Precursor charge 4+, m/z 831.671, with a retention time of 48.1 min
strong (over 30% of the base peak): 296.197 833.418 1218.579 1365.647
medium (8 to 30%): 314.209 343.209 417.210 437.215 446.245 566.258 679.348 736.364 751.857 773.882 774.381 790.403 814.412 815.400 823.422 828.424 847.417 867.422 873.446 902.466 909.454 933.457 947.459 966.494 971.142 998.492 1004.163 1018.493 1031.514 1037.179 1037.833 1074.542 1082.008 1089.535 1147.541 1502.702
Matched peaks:
437.215 y3
566.258 y4
679.348 y5
736.364 y6
833.418 y7
417.210 y7++
947.459 y8
1018.493 y9
1147.541 y10
1218.579 y11
1365.647 y12
1502.702 y13
751.857 y13++
847.417 y22+++
909.454 y24+++
971.142 y26+++
1004.163 y27+++
1037.179 y28+++
314.209 b3
815.400 y7-H2O
296.197 b3-H2O
902.466 b17-H2O++
Likeliest peptide: LTVVNAADRPVQIGSHYHFAEANPGLEFDR
Match confidence: confident, 99%
Modified residues: none
Molecular formula: C148H223N43O45
Calculated monoisotopic mass: 3322.6483 Da
Backbone bonds with an ion: 16 of 29
Stretches of unproven order: L1-T2, N5-A6, A7-D8, R9-Y17, F28-R30

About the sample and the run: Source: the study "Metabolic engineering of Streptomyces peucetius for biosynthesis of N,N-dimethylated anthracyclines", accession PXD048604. The sample was taken from Streptomyces peucetius subsp. caesius. Proteins were cut into peptides with trypsin. Fragmentation by HCD; spectra measured on Q Exactive HF.